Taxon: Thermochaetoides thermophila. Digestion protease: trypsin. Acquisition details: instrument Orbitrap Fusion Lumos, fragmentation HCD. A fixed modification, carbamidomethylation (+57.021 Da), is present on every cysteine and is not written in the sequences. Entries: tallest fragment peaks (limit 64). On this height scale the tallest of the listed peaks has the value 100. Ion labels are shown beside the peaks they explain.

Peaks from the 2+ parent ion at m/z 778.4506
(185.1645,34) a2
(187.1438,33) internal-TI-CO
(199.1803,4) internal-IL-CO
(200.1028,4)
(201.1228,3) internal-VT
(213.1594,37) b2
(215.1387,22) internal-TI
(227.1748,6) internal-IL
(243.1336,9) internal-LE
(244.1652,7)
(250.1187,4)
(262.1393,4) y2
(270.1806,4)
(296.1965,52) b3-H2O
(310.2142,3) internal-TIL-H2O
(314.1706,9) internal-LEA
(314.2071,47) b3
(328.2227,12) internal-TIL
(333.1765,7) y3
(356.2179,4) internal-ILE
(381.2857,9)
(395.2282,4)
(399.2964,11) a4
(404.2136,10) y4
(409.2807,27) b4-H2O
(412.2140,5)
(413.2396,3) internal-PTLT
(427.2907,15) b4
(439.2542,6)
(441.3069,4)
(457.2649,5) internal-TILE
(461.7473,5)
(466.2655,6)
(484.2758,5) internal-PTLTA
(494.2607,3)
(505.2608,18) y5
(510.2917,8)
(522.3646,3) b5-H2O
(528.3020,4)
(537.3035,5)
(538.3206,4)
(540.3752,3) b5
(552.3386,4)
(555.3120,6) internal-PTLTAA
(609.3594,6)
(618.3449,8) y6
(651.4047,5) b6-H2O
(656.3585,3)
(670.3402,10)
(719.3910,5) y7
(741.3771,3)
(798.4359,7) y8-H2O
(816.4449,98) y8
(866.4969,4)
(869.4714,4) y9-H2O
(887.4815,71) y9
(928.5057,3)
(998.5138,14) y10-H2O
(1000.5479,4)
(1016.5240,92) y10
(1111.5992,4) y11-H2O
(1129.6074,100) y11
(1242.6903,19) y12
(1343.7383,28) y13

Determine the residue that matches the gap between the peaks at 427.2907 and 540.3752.
The step is 113.0845; leucine or isoleucine (L/I) has residue mass 113.0841 and matches it.

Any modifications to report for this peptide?
No, none.

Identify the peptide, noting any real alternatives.
LVTILEAPTLTAADK
Posterior probability: 99%
Competing matches: n/a

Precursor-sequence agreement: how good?
The m/z should be 778.4507 in theory, so the error is -0.1 ppm.